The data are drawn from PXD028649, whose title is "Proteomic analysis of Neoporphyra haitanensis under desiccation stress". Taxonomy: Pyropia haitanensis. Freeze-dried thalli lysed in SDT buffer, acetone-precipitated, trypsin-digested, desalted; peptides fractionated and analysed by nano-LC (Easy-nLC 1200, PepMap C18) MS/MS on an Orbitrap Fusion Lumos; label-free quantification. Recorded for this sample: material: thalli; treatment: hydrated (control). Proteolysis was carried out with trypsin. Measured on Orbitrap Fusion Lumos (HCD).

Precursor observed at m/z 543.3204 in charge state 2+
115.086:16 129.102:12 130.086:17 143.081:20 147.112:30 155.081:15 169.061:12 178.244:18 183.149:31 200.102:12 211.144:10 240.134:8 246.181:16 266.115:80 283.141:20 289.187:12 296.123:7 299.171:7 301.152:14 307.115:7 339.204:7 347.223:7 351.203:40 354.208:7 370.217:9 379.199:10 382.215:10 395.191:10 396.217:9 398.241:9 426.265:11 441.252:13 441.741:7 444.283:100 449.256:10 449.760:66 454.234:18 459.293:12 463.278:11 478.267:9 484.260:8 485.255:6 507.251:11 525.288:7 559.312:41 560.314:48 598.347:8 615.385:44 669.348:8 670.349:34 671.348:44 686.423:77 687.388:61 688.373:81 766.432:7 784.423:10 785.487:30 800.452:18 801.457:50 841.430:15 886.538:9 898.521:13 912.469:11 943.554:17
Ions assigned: 115.086 -> a2, 129.102 -> y1-H2O, 130.086 -> y1-NH3, 143.081 -> b2, 147.112 -> y1, 200.102 -> b3, 283.141 -> b4-H2O, 289.187 -> y3, 299.171 -> int. AGVA, 301.152 -> b4, 382.215 -> b5-H2O, 459.293 -> y5, 463.278 -> y11-H2O^2+, 598.347 -> y7-NH3, 615.385 -> y7, 686.423 -> y8, 785.487 -> y9, 886.538 -> y10, 943.554 -> y11
Rank 1: AAGTVAGVAVAAK [secure, 99%]
Formula: C47H84N14O15
Calculated mass: 1084.6241 Da
Share of listed intensity explained: 27%
Observed mass: 1084.626 Da